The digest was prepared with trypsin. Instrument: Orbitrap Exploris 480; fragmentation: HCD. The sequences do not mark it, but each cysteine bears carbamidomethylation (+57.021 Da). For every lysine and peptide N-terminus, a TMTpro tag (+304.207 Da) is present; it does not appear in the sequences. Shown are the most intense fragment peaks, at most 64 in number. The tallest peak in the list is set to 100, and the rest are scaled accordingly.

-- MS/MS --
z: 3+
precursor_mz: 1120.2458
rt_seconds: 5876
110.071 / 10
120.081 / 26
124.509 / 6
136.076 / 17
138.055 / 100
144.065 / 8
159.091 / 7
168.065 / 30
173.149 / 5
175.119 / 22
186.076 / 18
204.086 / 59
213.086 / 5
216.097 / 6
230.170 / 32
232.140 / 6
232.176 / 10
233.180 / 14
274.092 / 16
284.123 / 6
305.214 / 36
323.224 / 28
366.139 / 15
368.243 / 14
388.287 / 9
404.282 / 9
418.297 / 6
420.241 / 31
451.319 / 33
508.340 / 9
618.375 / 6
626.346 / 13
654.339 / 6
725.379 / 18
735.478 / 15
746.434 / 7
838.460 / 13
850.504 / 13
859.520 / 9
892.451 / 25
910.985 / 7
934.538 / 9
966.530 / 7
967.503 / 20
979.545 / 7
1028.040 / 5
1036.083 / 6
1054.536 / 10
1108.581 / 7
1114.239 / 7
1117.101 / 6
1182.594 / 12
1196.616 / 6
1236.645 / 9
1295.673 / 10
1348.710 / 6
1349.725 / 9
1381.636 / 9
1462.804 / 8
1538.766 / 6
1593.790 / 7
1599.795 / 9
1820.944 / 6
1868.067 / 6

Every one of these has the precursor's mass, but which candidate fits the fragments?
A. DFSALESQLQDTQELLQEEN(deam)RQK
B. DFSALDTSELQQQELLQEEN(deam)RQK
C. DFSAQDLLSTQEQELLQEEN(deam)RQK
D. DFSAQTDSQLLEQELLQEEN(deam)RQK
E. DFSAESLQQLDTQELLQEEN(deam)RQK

Result: A, DFSALESQLQDTQELLQEEN(deam)RQK. Matched b and y ions by option: 21 for A, 14 for B, 12 for C, 12 for D and 17 for E.

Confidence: firm
Annotated peaks: {"120.081": "immonium F", "305.214": "intact tag", "368.243": "y3++", "420.241": "b1+", "451.319": "y1+", "626.346": "a3+", "654.339": "b3+", "725.379": "b4+", "735.478": "y3+", "838.460": "b5+", "850.504": "y4+", "910.985": "y12++", "967.503": "b6+", "979.545": "y5+", "1054.536": "b7+", "1108.581": "y6+", "1114.239": "precursor-H2O+++", "1182.594": "b8+", "1196.616": "y17++", "1236.645": "y7+", "1295.673": "b9+", "1349.725": "y8+", "1462.804": "y9+", "1538.766": "b11+", "1820.944": "y12+"}